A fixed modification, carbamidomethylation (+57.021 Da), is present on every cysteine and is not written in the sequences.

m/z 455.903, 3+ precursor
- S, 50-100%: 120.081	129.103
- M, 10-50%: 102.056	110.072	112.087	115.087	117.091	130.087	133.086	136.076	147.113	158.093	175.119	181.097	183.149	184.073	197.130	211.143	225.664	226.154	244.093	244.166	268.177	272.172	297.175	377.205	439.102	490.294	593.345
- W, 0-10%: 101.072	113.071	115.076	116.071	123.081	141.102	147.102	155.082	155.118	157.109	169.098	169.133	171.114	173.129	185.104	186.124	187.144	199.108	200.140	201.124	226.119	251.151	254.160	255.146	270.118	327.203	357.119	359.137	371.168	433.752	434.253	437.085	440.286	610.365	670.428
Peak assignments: 112.087 [immonium R-NH3] | 129.103 [y1-H2O+] | 130.087 [y1-NH3+] | 147.113 [y1+] | 226.154 [y2-H2O+] | 244.166 [y2+] | 268.177 [b2-NH3+] | 297.175 [b5-NH3++] | 327.203 [y3-H3PO4+] | 440.286 [y4-H3PO4+] | 593.345 [b5-NH3+] | 610.365 [b5+]
Top hit: KRPLDAM(ox)LT(ph)PK
Certainty: 99%
PTMs: oxidation on M7 and phosphorylation on T9 | Elemental formula: C56H101N16O19PS | Calculated monoisotopic mass: 1364.6887 Da | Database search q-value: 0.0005 | Protein's organism: Neurospora crassa | Observed mass: 1364.687 Da | Stretches of unproven order: K1-D5, A6-T9

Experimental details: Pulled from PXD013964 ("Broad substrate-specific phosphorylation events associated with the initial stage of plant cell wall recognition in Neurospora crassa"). The sample analysed here came from Neurospora crassa. Digestion of the proteins employed trypsin. Measured on Q Exactive.